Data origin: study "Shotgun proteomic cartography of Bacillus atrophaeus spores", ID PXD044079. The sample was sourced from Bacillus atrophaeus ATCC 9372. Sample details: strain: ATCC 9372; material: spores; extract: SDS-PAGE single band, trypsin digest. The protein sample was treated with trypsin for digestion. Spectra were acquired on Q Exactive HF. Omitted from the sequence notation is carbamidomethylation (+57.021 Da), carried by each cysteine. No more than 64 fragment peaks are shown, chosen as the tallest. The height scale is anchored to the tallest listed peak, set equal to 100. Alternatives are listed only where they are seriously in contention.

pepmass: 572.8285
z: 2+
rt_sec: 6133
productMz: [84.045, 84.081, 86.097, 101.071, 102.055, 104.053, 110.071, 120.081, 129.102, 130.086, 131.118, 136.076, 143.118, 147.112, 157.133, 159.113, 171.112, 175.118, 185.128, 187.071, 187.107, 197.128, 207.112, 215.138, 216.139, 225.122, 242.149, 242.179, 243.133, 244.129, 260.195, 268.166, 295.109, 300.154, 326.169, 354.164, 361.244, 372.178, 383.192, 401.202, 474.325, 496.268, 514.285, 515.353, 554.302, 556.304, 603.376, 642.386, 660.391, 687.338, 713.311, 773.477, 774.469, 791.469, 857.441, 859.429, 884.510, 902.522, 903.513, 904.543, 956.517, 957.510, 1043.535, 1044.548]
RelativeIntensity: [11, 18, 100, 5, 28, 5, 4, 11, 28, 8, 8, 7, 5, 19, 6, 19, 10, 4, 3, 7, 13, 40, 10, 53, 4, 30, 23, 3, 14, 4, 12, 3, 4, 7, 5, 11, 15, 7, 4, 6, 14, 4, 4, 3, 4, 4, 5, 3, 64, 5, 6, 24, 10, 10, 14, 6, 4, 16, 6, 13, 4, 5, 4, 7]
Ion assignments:
- y1 +K, 147.11
- y2 +L, 260.20
- y3 +T, 361.24
- y4 +I, 474.33
- y5 +E, 603.38
- y6 +G, 660.39
- y7 +I, 773.48
- y8 +E, 902.52
- b2 +EL, 243.13
- b3 +E, 372.18
- y1-H2O, 129.10
- y1-NH3, 130.09
- y6-H2O, 642.39
- y8-H2O, 884.51
- b2-H2O, 225.12
- b3-H2O, 354.16
- a1, 102.06
- a2, 215.14
- internal IG-CO, 143.12
- internal IG, 171.11
- internal GE, 187.07
- internal EIG, 300.15
- internal GEIT, 401.20
- imm(E-H2O), 84.05
- imm(K-NH3), 84.08
- imm(L/I), 86.10
Proposed peptides:
1) ELEIGEITLK (0.99)
PTMs: none | Molecular formula: C51H89N11O18 | Precursor error: +3.3 ppm | Cleavages seen: 8 of 9 | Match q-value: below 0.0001 | From protein: RNA helicase (BATR1942_21115, A0ABM5M4F1) | Taxon: Bacillus atrophaeus | Precursor neutral mass: 1143.642 Da | Stretches of unproven order: E1-L2